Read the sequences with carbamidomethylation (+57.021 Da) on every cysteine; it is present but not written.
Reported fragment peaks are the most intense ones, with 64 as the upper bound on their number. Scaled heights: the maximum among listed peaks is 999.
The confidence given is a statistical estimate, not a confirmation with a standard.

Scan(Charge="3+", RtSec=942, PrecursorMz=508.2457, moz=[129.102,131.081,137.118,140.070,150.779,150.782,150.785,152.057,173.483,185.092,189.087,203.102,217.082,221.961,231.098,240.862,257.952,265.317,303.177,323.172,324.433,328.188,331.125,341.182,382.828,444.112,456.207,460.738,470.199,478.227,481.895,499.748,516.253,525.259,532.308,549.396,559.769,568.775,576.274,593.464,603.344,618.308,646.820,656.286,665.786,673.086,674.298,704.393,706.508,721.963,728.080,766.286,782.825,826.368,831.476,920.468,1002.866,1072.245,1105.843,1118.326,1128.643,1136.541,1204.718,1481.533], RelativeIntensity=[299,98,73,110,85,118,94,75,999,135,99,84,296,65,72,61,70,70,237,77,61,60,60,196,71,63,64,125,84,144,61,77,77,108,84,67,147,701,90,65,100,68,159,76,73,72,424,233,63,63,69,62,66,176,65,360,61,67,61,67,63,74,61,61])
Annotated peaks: 129.102 [y1-H2O], 203.102 [a2], 231.098 [b2], 456.207 [b5-H2O], 460.738 [y8++], 516.253 [y9-H2O++], 525.259 [y9++], 532.308 [y4], 559.769 [y10-H2O++], 568.775 [y10++], 603.344 [y5], 618.308 [y11++], 646.820 [y12++], 704.393 [y6], 920.468 [y8], 1136.541 [y10]
Top hit: ETGVSESETAQEKK, 0.99
Chemical formula: C61H103N17O28; Calculated mass: 1521.7158 Da; Precursor mass error: -0.4 ppm; Bonds covered: 8 of 13; Protein match: EndoU domain-containing protein (CHLRE_14g631900v5, A8IUR4); Measured neutral mass: 1521.715 Da; Residues the ladder does not order: E1-T2, S7-E8, Q11-K14

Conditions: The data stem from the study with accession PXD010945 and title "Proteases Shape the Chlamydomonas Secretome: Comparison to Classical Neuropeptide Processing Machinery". Sample species: Chlamydomonas reinhardtii. Sample conditions: material: soluble secretome of mating gametes; extract: SDS-PAGE gel slice, tryptic digest. Protein digestion was performed with trypsin. Data were collected with HCD fragmentation on Orbitrap Fusion.